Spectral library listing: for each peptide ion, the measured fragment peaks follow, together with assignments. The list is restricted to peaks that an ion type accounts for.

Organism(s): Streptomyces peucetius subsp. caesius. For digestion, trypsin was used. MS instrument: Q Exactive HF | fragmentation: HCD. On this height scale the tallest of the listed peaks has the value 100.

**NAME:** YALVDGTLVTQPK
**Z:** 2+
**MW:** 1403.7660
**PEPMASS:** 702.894
Peak m/z	Height	label
101.07	5	imm Q
129.10	36	y1-18
136.08	39	imm Y
147.11	4	y1
157.13	11	AL-28 internal
173.13	12	VT-28 internal
185.13	9	AL internal
185.17	30	LV-28 internal
201.12	4	VT internal
207.11	49	a2
213.16	8	LV internal
226.15	16	y2-18
230.11	4	TQ internal
235.11	100	b2
244.17	32	y2
274.10	4	DGT internal
328.18	5	LVD internal
348.19	30	b3
354.21	5	y3-18
387.19	7	DGTL internal
473.27	18	y4
572.34	10	y5
685.43	4	y6
843.49	13	y8
940.51	4	y9-18
958.52	42	y9
1057.59	19	y10
1170.66	7	y11
Probability: 99%

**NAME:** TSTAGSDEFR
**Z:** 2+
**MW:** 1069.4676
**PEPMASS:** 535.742
Peak m/z	Height	label
74.06	54	a1
84.05	23	imm E-18
102.06	8	imm E
112.09	17	imm R-17
120.08	15	imm F
158.09	15	y1-17
161.09	57	a2
171.08	26	b2-18
175.12	59	y1
189.09	31	b2
272.13	27	b3-18
322.19	35	y2
432.70	20	y8-18^2+
451.23	22	y3
566.25	8	y4
653.29	24	y5
710.31	100	y6
781.34	49	y7
882.39	33	y8
Probability: 99%